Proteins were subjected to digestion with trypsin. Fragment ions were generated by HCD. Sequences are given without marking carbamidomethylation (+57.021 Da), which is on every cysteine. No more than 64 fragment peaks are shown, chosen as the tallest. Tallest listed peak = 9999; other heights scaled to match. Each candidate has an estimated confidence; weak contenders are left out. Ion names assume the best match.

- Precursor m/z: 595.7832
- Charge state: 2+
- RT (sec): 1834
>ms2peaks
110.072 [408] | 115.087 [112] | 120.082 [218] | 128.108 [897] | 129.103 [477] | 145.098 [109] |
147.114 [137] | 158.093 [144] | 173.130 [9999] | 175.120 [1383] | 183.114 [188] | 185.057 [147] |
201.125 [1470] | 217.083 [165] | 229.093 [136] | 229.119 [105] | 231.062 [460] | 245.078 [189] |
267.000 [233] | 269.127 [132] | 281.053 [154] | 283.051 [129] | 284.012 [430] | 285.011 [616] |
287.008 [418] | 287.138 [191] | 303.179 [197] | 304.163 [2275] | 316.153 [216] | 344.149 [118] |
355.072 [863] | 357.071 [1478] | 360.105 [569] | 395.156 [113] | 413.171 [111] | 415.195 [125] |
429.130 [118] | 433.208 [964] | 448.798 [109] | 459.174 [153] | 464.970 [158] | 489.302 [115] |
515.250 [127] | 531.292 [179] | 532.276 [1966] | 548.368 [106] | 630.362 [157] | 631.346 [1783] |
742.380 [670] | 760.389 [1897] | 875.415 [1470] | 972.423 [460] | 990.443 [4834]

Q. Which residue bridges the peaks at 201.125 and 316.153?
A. A residue mass of 115.027, that of aspartate (D), matches the observed gap of 115.028.

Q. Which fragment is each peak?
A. {"173.130": "a2", "990.443": "y8", "304.163": "y2", "532.276": "y4", "760.389": "y6", "631.346": "y5", "201.125": "b2", "875.415": "y7", "175.120": "y1", "433.208": "y3", "742.380": "y6-H2O", "360.105": "int(DDE)", "231.062": "int(DD)", "316.153": "b3", "287.138": "y2-NH3", "245.078": "int(DE)", "183.114": "b2-H2O", "217.083": "int(DE-CO)", "459.174": "int(DDEV)", "158.093": "y1-NH3", "515.250": "y4-NH3", "415.195": "y3-H2O", "344.149": "int(IDD)", "413.171": "b4-H2O", "229.119": "int(ID)"}

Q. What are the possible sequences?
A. SIDDEVVEQ[Deamidated]R - high